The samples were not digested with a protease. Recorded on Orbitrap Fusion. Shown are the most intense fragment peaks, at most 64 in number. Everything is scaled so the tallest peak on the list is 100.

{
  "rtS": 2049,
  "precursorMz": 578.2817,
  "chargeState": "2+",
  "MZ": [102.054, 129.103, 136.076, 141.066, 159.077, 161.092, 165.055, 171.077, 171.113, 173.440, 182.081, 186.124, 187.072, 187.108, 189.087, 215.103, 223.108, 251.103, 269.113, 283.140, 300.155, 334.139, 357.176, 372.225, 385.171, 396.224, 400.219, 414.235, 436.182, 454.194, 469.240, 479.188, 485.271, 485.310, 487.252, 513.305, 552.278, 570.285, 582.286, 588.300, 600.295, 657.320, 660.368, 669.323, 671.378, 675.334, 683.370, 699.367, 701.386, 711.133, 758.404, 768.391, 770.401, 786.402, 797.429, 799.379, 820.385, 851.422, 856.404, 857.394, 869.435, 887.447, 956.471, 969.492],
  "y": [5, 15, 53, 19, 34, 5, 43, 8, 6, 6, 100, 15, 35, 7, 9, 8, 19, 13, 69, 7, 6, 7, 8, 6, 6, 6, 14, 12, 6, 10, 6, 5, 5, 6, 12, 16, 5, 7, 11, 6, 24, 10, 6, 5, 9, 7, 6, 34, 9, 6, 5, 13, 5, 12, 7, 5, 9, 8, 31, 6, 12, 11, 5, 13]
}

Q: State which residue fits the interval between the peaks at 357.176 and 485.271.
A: The residue matching the gap of 128.095 is lysine (K), residue mass 128.095.

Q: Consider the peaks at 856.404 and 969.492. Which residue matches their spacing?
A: They sit 113.088 apart, and that matches leucine or isoleucine (L/I) (residue mass 113.084).

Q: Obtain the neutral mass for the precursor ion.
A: The expression (m/z − 1.00728) × 2 evaluates to 1154.549 Da.

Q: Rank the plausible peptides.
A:
1. GEIGKDVSTSY (confidence 0.99)

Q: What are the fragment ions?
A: 102.054 (immonium E), 136.076 (immonium Y), 159.077 (a2), 161.092 (internal ST-28), 171.077 (internal ST-18), 171.113 (internal IG), 182.081 (y1), 186.124 (internal GK), 187.072 (b2), 187.108 (internal VS), 189.087 (internal ST), 215.103 (internal DV), 251.103 (y2-18), 269.113 (y2), 300.155 (b3), 357.176 (b4), 400.219 (internal GKDV), 414.235 (internal IGKD), 485.271 (b5), 582.286 (b6-18), 600.295 (b6), 699.367 (b7), 758.404 (a8), 768.391 (b8-18), 786.402 (b8), 799.379 (y7), 856.404 (y8), 869.435 (b9-18), 887.447 (b9), 956.471 (b10-18), 969.492 (y9)

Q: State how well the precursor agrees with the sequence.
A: That is an error of +2.9 ppm, since the calculated m/z is 578.2800.

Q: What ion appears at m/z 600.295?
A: What appears at m/z 600.295 is b6, namely the first 6 residues (GEIGKD), charge 1+.

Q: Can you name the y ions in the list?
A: y1, y2, y7, y8 and y9.